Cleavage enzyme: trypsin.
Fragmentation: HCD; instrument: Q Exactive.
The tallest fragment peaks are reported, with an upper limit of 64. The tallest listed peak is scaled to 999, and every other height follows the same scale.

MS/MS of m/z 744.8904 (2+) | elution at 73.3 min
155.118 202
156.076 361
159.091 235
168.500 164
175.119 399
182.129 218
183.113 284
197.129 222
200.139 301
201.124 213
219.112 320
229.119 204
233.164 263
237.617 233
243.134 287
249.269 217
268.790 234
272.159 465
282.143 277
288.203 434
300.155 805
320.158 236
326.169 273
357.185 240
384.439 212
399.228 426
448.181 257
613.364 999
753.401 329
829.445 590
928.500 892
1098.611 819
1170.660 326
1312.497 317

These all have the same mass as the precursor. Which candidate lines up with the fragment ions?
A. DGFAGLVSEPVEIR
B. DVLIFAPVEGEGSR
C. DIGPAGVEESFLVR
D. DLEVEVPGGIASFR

A - DGFAGLVSEPVEIR. The matched b and y ions number 7 for A, 1 for B, 2 for C and 2 for D.

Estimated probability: 99%
Fragment ions:
- 175.119: y1
- 288.203: y2
- 326.169: internal-EPV
- 399.228: y3-H2O
- 448.181: b5
- 613.364: y5
- 829.445: y7
- 928.500: y8
- 1098.611: y10